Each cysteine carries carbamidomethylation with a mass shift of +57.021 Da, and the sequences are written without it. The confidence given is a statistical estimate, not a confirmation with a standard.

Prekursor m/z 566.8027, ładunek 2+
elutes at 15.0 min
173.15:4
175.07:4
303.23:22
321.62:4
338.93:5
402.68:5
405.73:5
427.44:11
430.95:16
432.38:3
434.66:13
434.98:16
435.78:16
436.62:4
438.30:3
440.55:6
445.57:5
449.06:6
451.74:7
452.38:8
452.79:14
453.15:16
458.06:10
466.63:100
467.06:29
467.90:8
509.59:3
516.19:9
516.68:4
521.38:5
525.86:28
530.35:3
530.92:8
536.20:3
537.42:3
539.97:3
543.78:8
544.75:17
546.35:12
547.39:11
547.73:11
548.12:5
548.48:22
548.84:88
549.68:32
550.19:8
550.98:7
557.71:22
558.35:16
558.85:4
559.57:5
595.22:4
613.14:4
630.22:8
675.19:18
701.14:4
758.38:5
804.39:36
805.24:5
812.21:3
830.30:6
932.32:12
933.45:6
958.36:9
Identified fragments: y1 +R 175.07, y2 +K 303.23, y3 +E 432.38, y4 +N 546.35, y5 +E 675.19, y6 +E 804.39, y6^2 402.68, y7 +K 932.32, y7^2 466.63, y8^2 +V 516.19, b4 458.06, b6 +EN 701.14, b7 +E 830.30, b8 +K 958.36, b7-18 812.21, a2 173.15, parent-18^2 557.71, y6+i 805.24, y7+i 933.45
Call: TVKEENEKR (confidence 99%)
PTMs: none | Precursor mass error: +2.2 ppm | Share of listed intensity explained: 36% | Bonds covered: 8 of 8 | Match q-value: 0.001 | Measured neutral mass: 1131.591 Da

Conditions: The biological material was derived from Arabidopsis thaliana. Seedlings grown 12 days on Cu-sufficient or Cu-deficient plates; TST-AGO1 complexes purified on Strep-Tactin XT; short SDS-PAGE, in-gel trypsin digestion, C18 desalting; nanoLC C18 60 min gradient, Orbitrap Fusion positive DDA Top50 with CID ion-trap MS/MS. Experimental condition: strain: Col-0; material: seedlings; time: 12 days growth; extract: Strep-Tactin affinity purification of TST-AGO1 complexes. Protein cleavage by trypsin. How were the spectra acquired? On Orbitrap Fusion, using CID. The fragment scans are low resolution (about ±0.5 m/z).